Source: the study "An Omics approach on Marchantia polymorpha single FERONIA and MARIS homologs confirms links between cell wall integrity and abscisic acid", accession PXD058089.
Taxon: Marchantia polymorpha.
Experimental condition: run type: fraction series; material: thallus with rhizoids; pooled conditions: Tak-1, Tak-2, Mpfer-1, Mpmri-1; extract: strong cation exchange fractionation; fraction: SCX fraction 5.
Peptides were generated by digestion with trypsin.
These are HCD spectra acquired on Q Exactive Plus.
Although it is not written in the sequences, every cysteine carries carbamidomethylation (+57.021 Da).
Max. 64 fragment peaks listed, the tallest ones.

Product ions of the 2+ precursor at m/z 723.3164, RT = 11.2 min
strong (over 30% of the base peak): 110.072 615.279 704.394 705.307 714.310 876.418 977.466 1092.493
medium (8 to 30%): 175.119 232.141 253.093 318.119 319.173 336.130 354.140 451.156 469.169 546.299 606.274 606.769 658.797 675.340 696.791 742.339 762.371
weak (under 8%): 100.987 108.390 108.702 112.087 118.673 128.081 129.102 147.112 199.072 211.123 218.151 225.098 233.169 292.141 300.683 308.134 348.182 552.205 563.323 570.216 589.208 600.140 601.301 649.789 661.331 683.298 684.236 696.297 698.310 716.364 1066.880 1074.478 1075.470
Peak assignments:
imm. H: 110.072
imm. R-NH3: 112.087
y1: 175.119
b2-H2O: 199.072
int(SH): 225.098
y2: 232.141
int(HD): 253.093
y3: 319.173
b3-H2O: 336.130
b3: 354.140
b4-H2O: 451.156
b4: 469.169
y5: 546.299
b5-H2O: 552.205
b5: 570.216
y11-H2O++: 606.274
y11-NH3++: 606.769
y11++: 615.279
y12-H2O++: 649.789
y12++: 658.797
y6: 675.340
prec-H2O++: 714.310
y7: 762.371
y8: 876.418
y9: 977.466
y10-H2O: 1074.478
y10-NH3: 1075.470
y10: 1092.493
Candidate sequences:
1) ESHDTNSENLSGR - 99%
Mods: none
Formula: C55H88N20O26
Explained intensity: 71%
Source protein: ATP-dependent (S)-NAD(P)H-hydrate dehydratase (AXG93_3296s1040, A0A176WLT7)
Taxon: Marchantia polymorpha
Order not fixed by the main ion series: N9-L10